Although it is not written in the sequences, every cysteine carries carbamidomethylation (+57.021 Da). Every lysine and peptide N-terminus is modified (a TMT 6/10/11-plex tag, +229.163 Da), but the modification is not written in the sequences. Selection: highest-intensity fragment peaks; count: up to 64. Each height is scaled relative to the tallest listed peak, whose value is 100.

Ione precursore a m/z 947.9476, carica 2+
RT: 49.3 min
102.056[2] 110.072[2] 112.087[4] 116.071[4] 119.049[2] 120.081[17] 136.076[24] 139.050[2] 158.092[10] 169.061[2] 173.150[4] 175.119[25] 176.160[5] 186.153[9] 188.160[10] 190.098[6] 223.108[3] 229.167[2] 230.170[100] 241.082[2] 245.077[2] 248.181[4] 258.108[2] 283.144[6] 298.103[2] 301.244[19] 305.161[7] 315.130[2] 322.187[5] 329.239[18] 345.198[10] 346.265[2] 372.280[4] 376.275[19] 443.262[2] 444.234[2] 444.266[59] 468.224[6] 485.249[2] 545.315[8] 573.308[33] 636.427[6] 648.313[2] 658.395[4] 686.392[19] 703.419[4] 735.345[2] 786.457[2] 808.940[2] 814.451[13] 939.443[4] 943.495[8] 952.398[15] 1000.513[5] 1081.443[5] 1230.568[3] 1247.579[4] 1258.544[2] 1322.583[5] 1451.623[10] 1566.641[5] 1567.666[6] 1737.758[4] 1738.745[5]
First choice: VDQ(deam)LQEGCSYYFR (very strong, 99%)
Modifications: deamidation on Q3; Share of listed intensity explained: 76%; Backbone bonds with an ion: 12 of 12
Assigned peaks:
102.056 → immonium E
112.087 → immonium R-NH3
120.081 → immonium F
136.076 → immonium Y
158.092 → y1-NH3
175.119 → y1
230.170 → cleaved tag
245.077 → int(DQ(deam))
258.108 → int(QE)
301.244 → a1
305.161 → y2-NH3
315.130 → int(QEG)
322.187 → y2
329.239 → b1
444.266 → b2
468.224 → y3-NH3
485.249 → y3
545.315 → a3
573.308 → b3
648.313 → y4
658.395 → a4
686.392 → b4
735.345 → y5
786.457 → a5
814.451 → b5
943.495 → b6
952.398 → y7
1000.513 → b7
1081.443 → y8
1247.579 → b9
1322.583 → y10
1451.623 → y11
1566.641 → y12

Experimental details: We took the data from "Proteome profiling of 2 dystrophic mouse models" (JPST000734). The sample was sourced from Mus musculus. The sample: strain: C57BL/6 background; material: tibialis anterior muscle; health: mixed: healthy and Duchenne muscular dystrophy models; time: 16 weeks of age; multiplexed genotypes: wild type, mdx, mdx52 (3 mice each); fraction: IEF fraction 22. Proteins were proteolysed with trypsin. For these measurements the instrument was Q Exactive and fragmentation was done by HCD.